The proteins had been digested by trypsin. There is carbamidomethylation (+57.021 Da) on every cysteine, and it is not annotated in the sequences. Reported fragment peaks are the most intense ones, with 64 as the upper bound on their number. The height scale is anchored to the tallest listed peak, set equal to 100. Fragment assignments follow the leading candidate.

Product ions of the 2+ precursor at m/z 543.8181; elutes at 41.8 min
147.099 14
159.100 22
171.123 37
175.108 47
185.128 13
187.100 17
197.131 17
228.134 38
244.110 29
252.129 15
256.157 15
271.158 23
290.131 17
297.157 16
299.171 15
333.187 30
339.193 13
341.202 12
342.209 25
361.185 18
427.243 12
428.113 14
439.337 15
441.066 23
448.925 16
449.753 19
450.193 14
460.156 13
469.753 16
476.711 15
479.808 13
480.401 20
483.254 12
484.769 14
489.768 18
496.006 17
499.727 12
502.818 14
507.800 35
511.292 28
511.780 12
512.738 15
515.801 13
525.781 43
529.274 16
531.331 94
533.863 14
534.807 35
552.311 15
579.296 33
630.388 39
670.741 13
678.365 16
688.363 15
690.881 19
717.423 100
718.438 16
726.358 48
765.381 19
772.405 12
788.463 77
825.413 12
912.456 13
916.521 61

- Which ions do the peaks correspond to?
  531.331 y5, 630.388 y6 +V, 717.423 y7 +S, 788.463 y8 +A, 916.521 y10 +GA, 228.134 b3 +GLG, 299.171 b4 +A, 449.753 y10-H2O²⁺, 534.807 precursor-H2O²⁺

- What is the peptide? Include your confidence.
  GLGAASVGSLVR
P(correct): 0.99
Competing matches: none

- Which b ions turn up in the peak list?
  b3 and b4.

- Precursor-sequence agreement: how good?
  Calculation gives m/z 543.8169, hence an error of +2.2 ppm.